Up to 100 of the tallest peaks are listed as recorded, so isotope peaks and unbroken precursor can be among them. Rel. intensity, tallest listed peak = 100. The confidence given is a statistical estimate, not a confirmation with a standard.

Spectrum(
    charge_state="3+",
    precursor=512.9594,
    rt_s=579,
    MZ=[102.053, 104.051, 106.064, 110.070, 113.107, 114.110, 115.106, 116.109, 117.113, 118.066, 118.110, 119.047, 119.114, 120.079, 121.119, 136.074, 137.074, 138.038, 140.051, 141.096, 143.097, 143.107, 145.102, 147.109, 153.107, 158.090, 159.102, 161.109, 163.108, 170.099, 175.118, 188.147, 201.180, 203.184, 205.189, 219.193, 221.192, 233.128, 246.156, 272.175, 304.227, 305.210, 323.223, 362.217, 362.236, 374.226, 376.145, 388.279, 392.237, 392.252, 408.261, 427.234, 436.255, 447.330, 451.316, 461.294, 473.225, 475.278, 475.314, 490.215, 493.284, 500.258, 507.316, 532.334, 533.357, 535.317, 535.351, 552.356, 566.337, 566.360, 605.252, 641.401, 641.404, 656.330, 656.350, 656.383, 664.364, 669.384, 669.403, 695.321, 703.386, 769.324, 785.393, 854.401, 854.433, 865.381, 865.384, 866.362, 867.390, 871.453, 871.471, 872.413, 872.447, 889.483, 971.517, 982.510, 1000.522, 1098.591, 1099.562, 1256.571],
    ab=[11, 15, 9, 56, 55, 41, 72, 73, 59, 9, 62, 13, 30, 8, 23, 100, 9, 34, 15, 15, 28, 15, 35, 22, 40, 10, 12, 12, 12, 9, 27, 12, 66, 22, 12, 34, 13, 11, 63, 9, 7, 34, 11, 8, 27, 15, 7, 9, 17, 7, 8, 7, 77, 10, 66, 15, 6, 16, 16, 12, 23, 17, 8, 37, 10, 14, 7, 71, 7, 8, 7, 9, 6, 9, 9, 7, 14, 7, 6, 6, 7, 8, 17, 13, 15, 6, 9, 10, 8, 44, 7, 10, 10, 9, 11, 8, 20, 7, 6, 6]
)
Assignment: (+304.21)-STYESITK(+304.21), very strong
Chemical formula: C54[13C]14H113N15[15N]2O22 | Error: -6.0 ppm | Intensity explained: 39% | Bonds covered: 7 of 7 | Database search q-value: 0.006 | Measured neutral mass: 1535.856 Da | Residues whose order the peaks leave open: none
Ions assigned:
102.05 E immonium
113.11 reporter ion
114.11 reporter ion
115.11 reporter ion
116.11 reporter ion
117.11 reporter ion
118.11 reporter ion
119.11 reporter ion
121.12 reporter ion
136.07 Y immonium
305.21 intact tag
392.25 b1
451.32 y1
475.28 b2-H2O
493.28 b2
552.36 y2
656.35 b3
785.39 b4
854.43 b5-H2O
872.41 b5

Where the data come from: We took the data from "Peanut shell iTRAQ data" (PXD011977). Material from Arachis hypogaea was analysed. Conditions of this sample: run type: fraction series; material: shell; extract: high-pH reversed-phase peptide fraction; itraq channels: mixed treatment conditions. Enzymatic digestion was performed using trypsin. Mass spectrometer: TripleTOF 5600.